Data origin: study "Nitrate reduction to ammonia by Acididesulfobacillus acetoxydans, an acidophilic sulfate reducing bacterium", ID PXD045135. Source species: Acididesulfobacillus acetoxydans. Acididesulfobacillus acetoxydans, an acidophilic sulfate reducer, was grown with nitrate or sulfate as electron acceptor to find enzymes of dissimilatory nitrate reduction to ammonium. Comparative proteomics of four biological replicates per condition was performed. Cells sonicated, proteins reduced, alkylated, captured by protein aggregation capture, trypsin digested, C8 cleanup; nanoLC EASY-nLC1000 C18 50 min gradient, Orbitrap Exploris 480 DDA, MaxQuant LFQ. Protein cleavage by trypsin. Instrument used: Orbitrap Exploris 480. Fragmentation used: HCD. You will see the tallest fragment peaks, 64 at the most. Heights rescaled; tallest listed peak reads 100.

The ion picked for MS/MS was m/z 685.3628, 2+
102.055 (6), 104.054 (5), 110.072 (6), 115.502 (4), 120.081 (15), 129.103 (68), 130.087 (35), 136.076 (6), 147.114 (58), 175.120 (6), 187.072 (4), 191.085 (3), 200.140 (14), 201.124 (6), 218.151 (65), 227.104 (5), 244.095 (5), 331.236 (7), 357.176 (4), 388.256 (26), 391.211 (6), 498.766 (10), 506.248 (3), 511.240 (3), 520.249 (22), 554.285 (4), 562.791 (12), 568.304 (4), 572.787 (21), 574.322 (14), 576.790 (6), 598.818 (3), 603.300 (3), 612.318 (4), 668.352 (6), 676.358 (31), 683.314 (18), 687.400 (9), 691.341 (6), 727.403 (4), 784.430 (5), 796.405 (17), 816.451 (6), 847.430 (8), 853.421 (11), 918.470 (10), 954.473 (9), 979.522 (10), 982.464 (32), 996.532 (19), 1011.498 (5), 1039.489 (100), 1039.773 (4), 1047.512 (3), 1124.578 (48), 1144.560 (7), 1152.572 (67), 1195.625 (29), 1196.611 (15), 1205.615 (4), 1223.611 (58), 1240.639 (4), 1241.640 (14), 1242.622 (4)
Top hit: FSRYELGEGLAK [0.99]
Mods: none | Mass error: +5.3 ppm | Explained intensity: 78% | Bond coverage: 10 of 11 | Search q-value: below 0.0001 | Protein: Elongation factor Ts (tsf, A0A8S0WQD7) | Location: 191-202 | Precursor neutral mass: 1368.711 Da | Order not shown by the fragments: F1-S2
Fragment assignments:
102.055 6 Imm-E
104.054 5 n/a
110.072 6 n/a
115.502 4 n/a
120.081 15 Imm-F
129.103 68 y1-H2O
130.087 35 y1-NH3
136.076 6 Imm-Y
147.114 58 y1
175.120 6 n/a
187.072 4 int. GE
191.085 3 n/a
200.140 14 y2-H2O
201.124 6 y2-NH3
218.151 65 y2
227.104 5 n/a
244.095 5 int. GEG
331.236 7 y3
357.176 4 int. LGEG
388.256 26 y4
391.211 6 b3
498.766 10 n/a
506.248 3 n/a
511.240 3 b9-H2O^2+
520.249 22 b9^2+
554.285 4 n/a
562.791 12 n/a
568.304 4 y10^2+
572.787 21 n/a
574.322 14 y6
576.790 6 b10^2+
598.818 3 n/a
603.300 3 b11-H2O^2+
612.318 4 n/a
668.352 6 n/a
676.358 31 precursor-H2O^2+
683.314 18 b5
687.400 9 y7
691.341 6 n/a
727.403 4 n/a
784.430 5 n/a
796.405 17 b6
816.451 6 y8
847.430 8 n/a
853.421 11 b7
918.470 10 n/a
954.473 9 a8
979.522 10 y9
982.464 32 b8
996.532 19 n/a
1011.498 5 a9
1039.489 100 b9
1039.773 4 n/a
1047.512 3 n/a
1124.578 48 a10
1144.560 7 n/a
1152.572 67 b10
1195.625 29 n/a
1196.611 15 n/a
1205.615 4 b11-H2O
1223.611 58 b11
1240.639 4 n/a
1241.640 14 n/a
1242.622 4 n/a
Probably co-isolated: LLPEAGVSVGESGR (2+), giving 175.120 [y1], 691.341 [y7], 847.430 [y9], 918.470 [y10], 1047.512 [y11], 1144.560 [y12]